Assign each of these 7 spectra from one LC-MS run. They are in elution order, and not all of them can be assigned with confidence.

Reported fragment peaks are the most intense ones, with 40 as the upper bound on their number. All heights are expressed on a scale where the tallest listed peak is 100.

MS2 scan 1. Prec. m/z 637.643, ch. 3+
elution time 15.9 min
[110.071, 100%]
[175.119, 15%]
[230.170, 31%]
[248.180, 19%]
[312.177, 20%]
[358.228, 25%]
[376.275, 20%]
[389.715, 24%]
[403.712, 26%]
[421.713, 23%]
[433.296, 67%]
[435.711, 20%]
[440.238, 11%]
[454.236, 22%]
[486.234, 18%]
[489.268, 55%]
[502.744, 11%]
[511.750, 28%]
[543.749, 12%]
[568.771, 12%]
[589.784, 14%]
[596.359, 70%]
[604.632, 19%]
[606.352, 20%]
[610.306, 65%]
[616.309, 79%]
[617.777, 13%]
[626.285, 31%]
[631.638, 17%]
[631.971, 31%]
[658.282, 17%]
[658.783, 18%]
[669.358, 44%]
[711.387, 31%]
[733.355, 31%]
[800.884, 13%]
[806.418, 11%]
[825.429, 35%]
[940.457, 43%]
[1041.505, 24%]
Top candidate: (+229.16)-QMPM(+15.99)HTDNDYGK(+229.16)
Confidence in the match: 98%
Theoretical neutral mass: 1909.9068 Da
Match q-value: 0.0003
Specificity: one end was not made by the enzyme
Order not shown by the fragments: P3-M4
What each peak is:
[110.071, 100%] <imm H>
[175.119, 15%] <none>
[230.170, 31%] <cleaved tag>
[248.180, 19%] <none>
[312.177, 20%] <none>
[358.228, 25%] <b1>
[376.275, 20%] <y1>
[389.715, 24%] <none>
[403.712, 26%] <none>
[421.713, 23%] <none>
[433.296, 67%] <y2>
[435.711, 20%] <b5 2+>
[440.238, 11%] <none>
[454.236, 22%] <none>
[486.234, 18%] <b6 2+>
[489.268, 55%] <b2>
[502.744, 11%] <none>
[511.750, 28%] <none>
[543.749, 12%] <b7 2+>
[568.771, 12%] <none>
[589.784, 14%] <y8 2+>
[596.359, 70%] <y3>
[604.632, 19%] <none>
[606.352, 20%] <none>
[610.306, 65%] <none>
[616.309, 79%] <precursor-CH4SO 3+>
[617.777, 13%] <none>
[626.285, 31%] <none>
[631.638, 17%] <precursor-H2O 3+>
[631.971, 31%] <precursor-NH3 3+>
[658.282, 17%] <b9 2+>
[658.783, 18%] <b9 2+ 13C>
[669.358, 44%] <b4-CH4SO>
[711.387, 31%] <y4>
[733.355, 31%] <b4>
[800.884, 13%] <none>
[806.418, 11%] <b5-CH4SO>
[825.429, 35%] <y5>
[940.457, 43%] <y6>
[1041.505, 24%] <y7>

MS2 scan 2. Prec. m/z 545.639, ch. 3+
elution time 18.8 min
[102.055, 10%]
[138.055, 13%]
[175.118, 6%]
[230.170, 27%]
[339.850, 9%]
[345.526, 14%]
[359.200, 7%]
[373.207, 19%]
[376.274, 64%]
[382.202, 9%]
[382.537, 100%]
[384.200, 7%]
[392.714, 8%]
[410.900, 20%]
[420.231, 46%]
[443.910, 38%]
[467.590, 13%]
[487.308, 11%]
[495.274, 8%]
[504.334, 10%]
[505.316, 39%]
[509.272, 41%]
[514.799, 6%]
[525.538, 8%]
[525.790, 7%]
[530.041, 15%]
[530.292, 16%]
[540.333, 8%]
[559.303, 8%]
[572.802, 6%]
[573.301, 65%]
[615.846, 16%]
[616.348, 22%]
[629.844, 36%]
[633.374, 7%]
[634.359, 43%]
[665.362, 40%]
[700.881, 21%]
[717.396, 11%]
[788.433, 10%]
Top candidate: not identified

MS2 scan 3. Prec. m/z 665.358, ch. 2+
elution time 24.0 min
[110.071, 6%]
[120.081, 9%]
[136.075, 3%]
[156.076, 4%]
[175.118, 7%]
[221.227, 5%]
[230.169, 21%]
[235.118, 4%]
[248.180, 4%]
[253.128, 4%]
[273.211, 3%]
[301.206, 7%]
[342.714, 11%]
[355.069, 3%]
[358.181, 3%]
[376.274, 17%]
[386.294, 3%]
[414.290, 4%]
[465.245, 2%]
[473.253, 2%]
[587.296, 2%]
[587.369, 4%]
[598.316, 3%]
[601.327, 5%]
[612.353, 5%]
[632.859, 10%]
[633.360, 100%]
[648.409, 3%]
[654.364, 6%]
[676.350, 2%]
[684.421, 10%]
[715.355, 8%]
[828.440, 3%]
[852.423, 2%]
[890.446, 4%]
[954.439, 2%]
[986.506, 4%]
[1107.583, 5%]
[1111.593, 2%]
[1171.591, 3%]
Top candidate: (+229.16)-ALM(+15.99)DYDK(+229.16)
Confidence in the match: 95%
Theoretical neutral mass: 1328.7052 Da
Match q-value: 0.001
Specificity: one end was not made by the enzyme
Order not shown by the fragments: M3-D4, Y5-D6
What each peak is:
[110.071, 6%] <none>
[120.081, 9%] <none>
[136.075, 3%] <imm Y>
[156.076, 4%] <none>
[175.118, 7%] <none>
[221.227, 5%] <none>
[230.169, 21%] <cleaved tag>
[235.118, 4%] <none>
[248.180, 4%] <none>
[253.128, 4%] <none>
[273.211, 3%] <a1>
[301.206, 7%] <b1>
[342.714, 11%] <none>
[355.069, 3%] <none>
[358.181, 3%] <none>
[376.274, 17%] <y1>
[386.294, 3%] <a2>
[414.290, 4%] <b2>
[465.245, 2%] <none>
[473.253, 2%] <none>
[587.296, 2%] <none>
[587.369, 4%] <none>
[598.316, 3%] <none>
[601.327, 5%] <none>
[612.353, 5%] <b4-CH4SO>
[632.859, 10%] <none>
[633.360, 100%] <precursor-CH4SO 2+>
[648.409, 3%] <none>
[654.364, 6%] <y3>
[676.350, 2%] <b4>
[684.421, 10%] <none>
[715.355, 8%] <none>
[828.440, 3%] <none>
[852.423, 2%] <y5-CH4SO>
[890.446, 4%] <b6-CH4SO>
[954.439, 2%] <b6>
[986.506, 4%] <none>
[1107.583, 5%] <none>
[1111.593, 2%] <none>
[1171.591, 3%] <none>

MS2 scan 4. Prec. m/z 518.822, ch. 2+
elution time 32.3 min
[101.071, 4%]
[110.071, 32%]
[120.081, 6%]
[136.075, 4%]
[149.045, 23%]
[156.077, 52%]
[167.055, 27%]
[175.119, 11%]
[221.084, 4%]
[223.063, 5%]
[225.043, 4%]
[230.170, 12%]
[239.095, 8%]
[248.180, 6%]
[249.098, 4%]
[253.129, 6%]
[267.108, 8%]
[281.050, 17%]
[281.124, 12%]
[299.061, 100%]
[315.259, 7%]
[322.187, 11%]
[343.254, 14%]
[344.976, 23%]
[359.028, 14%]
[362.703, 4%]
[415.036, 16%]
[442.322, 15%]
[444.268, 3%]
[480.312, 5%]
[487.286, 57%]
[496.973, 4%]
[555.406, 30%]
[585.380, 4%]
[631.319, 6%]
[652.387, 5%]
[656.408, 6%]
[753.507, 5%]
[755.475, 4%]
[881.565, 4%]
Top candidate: (+229.16)-LVIPTQH
Confidence in the match: 95%
Theoretical neutral mass: 1035.6280 Da
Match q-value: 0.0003
Specificity: one end was not made by the enzyme
Order not shown by the fragments: P4-T5
What each peak is:
[101.071, 4%] <imm Q>
[110.071, 32%] <imm H>
[120.081, 6%] <none>
[136.075, 4%] <none>
[149.045, 23%] <none>
[156.077, 52%] <y1>
[167.055, 27%] <none>
[175.119, 11%] <none>
[221.084, 4%] <none>
[223.063, 5%] <none>
[225.043, 4%] <none>
[230.170, 12%] <cleaved tag>
[239.095, 8%] <none>
[248.180, 6%] <none>
[249.098, 4%] <none>
[253.129, 6%] <none>
[267.108, 8%] <y2-NH3>
[281.050, 17%] <none>
[281.124, 12%] <none>
[299.061, 100%] <none>
[315.259, 7%] <a1>
[322.187, 11%] <none>
[343.254, 14%] <b1>
[344.976, 23%] <none>
[359.028, 14%] <none>
[362.703, 4%] <none>
[415.036, 16%] <none>
[442.322, 15%] <b2>
[444.268, 3%] <none>
[480.312, 5%] <none>
[487.286, 57%] <none>
[496.973, 4%] <none>
[555.406, 30%] <b3>
[585.380, 4%] <none>
[631.319, 6%] <none>
[652.387, 5%] <none>
[656.408, 6%] <none>
[753.507, 5%] <b5>
[755.475, 4%] <none>
[881.565, 4%] <b6>

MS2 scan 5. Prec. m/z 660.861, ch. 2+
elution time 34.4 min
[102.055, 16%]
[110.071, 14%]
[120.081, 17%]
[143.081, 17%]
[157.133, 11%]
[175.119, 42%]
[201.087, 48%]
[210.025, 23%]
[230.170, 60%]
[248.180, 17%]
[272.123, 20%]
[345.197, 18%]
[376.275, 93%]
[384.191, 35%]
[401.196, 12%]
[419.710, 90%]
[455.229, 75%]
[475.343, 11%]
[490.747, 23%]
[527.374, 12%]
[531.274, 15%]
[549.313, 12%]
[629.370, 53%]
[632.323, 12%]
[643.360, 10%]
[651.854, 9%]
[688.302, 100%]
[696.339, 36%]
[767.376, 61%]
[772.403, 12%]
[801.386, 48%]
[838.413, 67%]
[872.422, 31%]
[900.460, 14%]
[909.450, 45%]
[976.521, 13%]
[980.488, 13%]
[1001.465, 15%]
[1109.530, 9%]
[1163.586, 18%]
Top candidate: (+229.16)-DGGALEQFVR
Confidence in the match: 80%
What each peak is:
[102.055, 16%] <imm E>
[110.071, 14%] <none>
[120.081, 17%] <imm F>
[143.081, 17%] <none>
[157.133, 11%] <none>
[175.119, 42%] <y1>
[201.087, 48%] <none>
[210.025, 23%] <none>
[230.170, 60%] <cleaved tag>
[248.180, 17%] <none>
[272.123, 20%] <none>
[345.197, 18%] <b1>
[376.275, 93%] <none>
[384.191, 35%] <none>
[401.196, 12%] <none>
[419.710, 90%] <none>
[455.229, 75%] <none>
[475.343, 11%] <none>
[490.747, 23%] <none>
[527.374, 12%] <none>
[531.274, 15%] <none>
[549.313, 12%] <y4>
[629.370, 53%] <none>
[632.323, 12%] <none>
[643.360, 10%] <b5>
[651.854, 9%] <precursor-H2O 2+>
[688.302, 100%] <none>
[696.339, 36%] <none>
[767.376, 61%] <none>
[772.403, 12%] <b6>
[801.386, 48%] <none>
[838.413, 67%] <none>
[872.422, 31%] <none>
[900.460, 14%] <b7>
[909.450, 45%] <none>
[976.521, 13%] <y9>
[980.488, 13%] <none>
[1001.465, 15%] <none>
[1109.530, 9%] <none>
[1163.586, 18%] <none>

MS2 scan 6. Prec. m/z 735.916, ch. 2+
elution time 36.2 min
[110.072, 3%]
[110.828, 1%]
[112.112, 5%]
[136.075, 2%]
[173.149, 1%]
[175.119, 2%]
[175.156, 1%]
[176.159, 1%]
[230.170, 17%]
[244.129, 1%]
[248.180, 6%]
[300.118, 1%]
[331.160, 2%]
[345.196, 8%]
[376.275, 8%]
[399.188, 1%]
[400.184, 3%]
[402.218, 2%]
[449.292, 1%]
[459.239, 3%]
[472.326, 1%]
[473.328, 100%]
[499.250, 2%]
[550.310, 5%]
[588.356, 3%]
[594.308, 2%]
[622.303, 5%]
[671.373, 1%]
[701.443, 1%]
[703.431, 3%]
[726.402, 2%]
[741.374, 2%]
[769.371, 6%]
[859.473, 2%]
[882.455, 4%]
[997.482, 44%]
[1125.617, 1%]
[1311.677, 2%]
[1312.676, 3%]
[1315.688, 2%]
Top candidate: (+229.16)-DGGYFIDPK(+229.16) picked at isotope +1
Confidence in the match: 90%
Theoretical neutral mass: 1468.7968 Da
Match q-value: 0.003
Order not shown by the fragments: none
What each peak is:
[110.072, 3%] <none>
[110.828, 1%] <none>
[112.112, 5%] <none>
[136.075, 2%] <imm Y>
[173.149, 1%] <none>
[175.119, 2%] <none>
[175.156, 1%] <none>
[176.159, 1%] <none>
[230.170, 17%] <cleaved tag>
[244.129, 1%] <none>
[248.180, 6%] <none>
[300.118, 1%] <none>
[331.160, 2%] <none>
[345.196, 8%] <b1>
[376.275, 8%] <y1>
[399.188, 1%] <none>
[400.184, 3%] <none>
[402.218, 2%] <b2>
[449.292, 1%] <none>
[459.239, 3%] <b3>
[472.326, 1%] <none>
[473.328, 100%] <y2>
[499.250, 2%] <none>
[550.310, 5%] <none>
[588.356, 3%] <y3>
[594.308, 2%] <a4>
[622.303, 5%] <b4>
[671.373, 1%] <none>
[701.443, 1%] <y4>
[703.431, 3%] <none>
[726.402, 2%] <precursor-H2O 2+>
[741.374, 2%] <a5>
[769.371, 6%] <b5>
[859.473, 2%] <none>
[882.455, 4%] <b6>
[997.482, 44%] <b7>
[1125.617, 1%] <y8>
[1311.677, 2%] <none>
[1312.676, 3%] <none>
[1315.688, 2%] <none>

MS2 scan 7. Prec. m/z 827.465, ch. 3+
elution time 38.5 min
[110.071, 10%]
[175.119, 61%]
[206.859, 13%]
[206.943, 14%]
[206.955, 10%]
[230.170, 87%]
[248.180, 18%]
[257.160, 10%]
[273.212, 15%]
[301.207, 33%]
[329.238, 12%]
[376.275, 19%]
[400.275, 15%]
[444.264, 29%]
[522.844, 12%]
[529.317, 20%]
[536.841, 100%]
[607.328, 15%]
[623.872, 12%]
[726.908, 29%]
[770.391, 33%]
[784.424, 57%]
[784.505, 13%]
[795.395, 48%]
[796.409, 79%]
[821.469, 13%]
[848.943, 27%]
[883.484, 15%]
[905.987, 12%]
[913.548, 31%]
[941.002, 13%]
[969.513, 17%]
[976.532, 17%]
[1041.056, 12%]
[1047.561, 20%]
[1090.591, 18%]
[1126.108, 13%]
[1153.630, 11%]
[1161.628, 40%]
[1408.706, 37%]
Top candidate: (+229.16)-AVESVK(+229.16)PAD(-18.01)DDELAGVGIVR
Confidence in the match: 45%
Other possibilities: (+229.16)-AVESVK(+229.16)PADD(-18.01)DELAGVGIVR (prob. 40%)
What each peak is for the first candidate:
[110.071, 10%] <none>
[175.119, 61%] <y1>
[206.859, 13%] <none>
[206.943, 14%] <none>
[206.955, 10%] <none>
[230.170, 87%] <cleaved tag>
[248.180, 18%] <none>
[257.160, 10%] <y2-NH3>
[273.212, 15%] <a1>
[301.207, 33%] <b1>
[329.238, 12%] <none>
[376.275, 19%] <none>
[400.275, 15%] <b2>
[444.264, 29%] <none>
[522.844, 12%] <none>
[529.317, 20%] <b3>
[536.841, 100%] <b6 2+>
[607.328, 15%] <none>
[623.872, 12%] <none>
[726.908, 29%] <b10 2+>
[770.391, 33%] <none>
[784.424, 57%] <b11 2+>
[784.505, 13%] <y8>
[795.395, 48%] <none>
[796.409, 79%] <none>
[821.469, 13%] <none>
[848.943, 27%] <b12 2+>
[883.484, 15%] <y15 2+>
[905.987, 12%] <none>
[913.548, 31%] <y9>
[941.002, 13%] <b14 2+>
[969.513, 17%] <b15 2+>
[976.532, 17%] <y17 2+>
[1041.056, 12%] <y18 2+>
[1047.561, 20%] <b17 2+>
[1090.591, 18%] <y19 2+>
[1126.108, 13%] <none>
[1153.630, 11%] <b19 2+>
[1161.628, 40%] <none>
[1408.706, 37%] <y14>

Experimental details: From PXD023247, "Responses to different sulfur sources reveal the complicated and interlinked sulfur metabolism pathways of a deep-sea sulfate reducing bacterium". Source species: Oceanidesulfovibrio marinus. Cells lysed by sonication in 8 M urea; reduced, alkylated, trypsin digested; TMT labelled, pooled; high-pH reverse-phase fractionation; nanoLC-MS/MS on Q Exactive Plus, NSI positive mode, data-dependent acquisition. Sample conditions: run type: fraction series; strain: CS1; material: cells. Peptides were generated by digestion with trypsin. Peptides were fragmented with HCD and the spectra were recorded on Q Exactive Plus.